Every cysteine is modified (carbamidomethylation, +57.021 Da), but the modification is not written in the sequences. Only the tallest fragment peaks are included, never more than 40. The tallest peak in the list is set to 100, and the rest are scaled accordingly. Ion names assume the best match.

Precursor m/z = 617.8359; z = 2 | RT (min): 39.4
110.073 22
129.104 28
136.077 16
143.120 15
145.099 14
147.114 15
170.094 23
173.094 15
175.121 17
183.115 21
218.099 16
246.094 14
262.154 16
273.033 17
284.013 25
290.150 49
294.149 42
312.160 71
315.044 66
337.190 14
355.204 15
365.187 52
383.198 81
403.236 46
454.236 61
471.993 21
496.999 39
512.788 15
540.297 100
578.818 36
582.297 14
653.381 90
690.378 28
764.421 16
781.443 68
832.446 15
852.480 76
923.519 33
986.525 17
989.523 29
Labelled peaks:
110.073 → H immonium
145.099 → int(TA-CO)
173.094 → int(TA)
183.115 → a2
290.150 → y2
294.149 → b3-H2O
312.160 → b3
355.204 → a4
365.187 → b4-H2O
383.198 → b4
403.236 → y3
454.236 → b5
512.788 → y9²⁺
540.297 → y4
582.297 → b6
653.381 → y5
764.421 → y6-NH3
781.443 → y6
832.446 → b8
852.480 → y7
923.519 → y8
Candidate: (pyro)-QVTAAQLHLRD - high
Modified residues: cyclisation to pyroglutamate on the N-terminus
Precursor error: +8.6 ppm
Share of listed intensity explained: 67%
Cleavages seen: 8 of 10
Neutral mass: 1233.657 Da
Order taken from the database: Q1-V2, R10-D11

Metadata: Organism of origin: Homo sapiens. Fragmented by HCD.